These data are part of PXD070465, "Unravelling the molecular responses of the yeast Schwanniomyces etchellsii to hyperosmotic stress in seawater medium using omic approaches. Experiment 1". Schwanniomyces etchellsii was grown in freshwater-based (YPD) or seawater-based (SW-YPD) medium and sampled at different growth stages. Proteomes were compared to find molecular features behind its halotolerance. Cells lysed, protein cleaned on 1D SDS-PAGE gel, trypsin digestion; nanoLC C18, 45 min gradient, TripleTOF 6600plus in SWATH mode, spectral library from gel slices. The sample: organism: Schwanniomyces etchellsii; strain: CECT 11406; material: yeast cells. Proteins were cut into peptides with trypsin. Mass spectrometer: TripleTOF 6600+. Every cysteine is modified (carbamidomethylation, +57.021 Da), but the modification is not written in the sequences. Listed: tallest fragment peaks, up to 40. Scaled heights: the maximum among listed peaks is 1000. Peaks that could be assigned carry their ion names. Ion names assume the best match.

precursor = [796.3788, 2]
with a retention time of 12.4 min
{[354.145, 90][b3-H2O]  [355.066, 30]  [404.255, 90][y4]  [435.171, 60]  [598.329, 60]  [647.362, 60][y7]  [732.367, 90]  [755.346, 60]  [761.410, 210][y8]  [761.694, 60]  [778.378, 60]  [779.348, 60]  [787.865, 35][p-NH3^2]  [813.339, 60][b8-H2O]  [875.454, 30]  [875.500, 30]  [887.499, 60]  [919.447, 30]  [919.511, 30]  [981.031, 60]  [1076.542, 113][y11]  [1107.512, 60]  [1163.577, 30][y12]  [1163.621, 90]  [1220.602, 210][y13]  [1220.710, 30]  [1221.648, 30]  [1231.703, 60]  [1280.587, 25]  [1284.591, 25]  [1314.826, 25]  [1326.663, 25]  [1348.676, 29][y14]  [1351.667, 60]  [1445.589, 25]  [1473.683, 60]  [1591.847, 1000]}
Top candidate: ENQGSSDLNSGVSGLK (0.90)
PTMs: none
Theoretical neutral mass: 1590.7485 Da
Precursor mass error: -3.5 ppm
Share of listed intensity explained: 29%
Neutral mass: 1590.743 Da
Order taken from the database: E1-N2, S6-L8, S10-V12, S13-K16